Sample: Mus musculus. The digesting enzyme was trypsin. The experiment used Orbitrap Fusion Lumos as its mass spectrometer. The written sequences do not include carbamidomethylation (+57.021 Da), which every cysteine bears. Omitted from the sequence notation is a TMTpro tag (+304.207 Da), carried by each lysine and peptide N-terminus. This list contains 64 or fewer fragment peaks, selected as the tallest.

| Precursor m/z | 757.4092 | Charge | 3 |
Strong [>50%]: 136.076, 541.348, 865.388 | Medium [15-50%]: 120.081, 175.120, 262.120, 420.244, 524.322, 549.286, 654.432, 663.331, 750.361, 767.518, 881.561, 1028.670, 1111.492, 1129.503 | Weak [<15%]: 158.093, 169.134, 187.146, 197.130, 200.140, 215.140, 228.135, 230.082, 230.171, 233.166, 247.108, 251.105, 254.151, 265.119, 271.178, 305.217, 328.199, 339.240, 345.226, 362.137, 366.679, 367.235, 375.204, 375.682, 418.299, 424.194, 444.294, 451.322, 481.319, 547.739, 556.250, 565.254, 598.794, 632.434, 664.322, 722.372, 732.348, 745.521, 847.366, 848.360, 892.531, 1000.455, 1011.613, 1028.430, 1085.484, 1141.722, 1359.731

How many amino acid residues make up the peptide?
Number of residues: 17.

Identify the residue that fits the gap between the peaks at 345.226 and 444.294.
They sit 99.068 apart, and that matches valine (V) (residue mass 99.068).

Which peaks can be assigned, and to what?
175.120 y1
345.226 y3
444.294 y4
541.348 y5
271.178 y5++
654.432 y6
767.518 y7
881.561 y8
1141.722 y10
420.244 b1
549.286 b2
663.331 b3
750.361 b4
865.388 b5
1129.503 b7
158.093 y1-NH3
328.199 y3-NH3
524.322 y5-NH3
732.348 b4-H2O
848.360 b5-NH3
1111.492 b7-H2O
722.372 a4
169.134 int PV-CO
187.146 int TL-CO
197.130 int PV
200.140 int NL-CO
215.140 int TL
228.135 int NL
247.108 int YT-H2O
254.151 int PVG
262.120 int FN
265.119 int YT
367.235 int IPVG
375.204 int LFN
120.081 immonium F
136.076 immonium Y
305.217 tag ion

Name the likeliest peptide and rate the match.
DENSDYTLFNLIPVGLR, probability 99%

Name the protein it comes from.
Fibroblast growth factor 12 (Fgf12, P61329), residues 98 to 114.

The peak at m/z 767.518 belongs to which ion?
Ion y7 is the peak at m/z 767.518: the last 7 residues (LIPVGLR), charge 1+.

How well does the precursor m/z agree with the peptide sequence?
The error is +6.3 ppm relative to the theoretical m/z of 757.4044.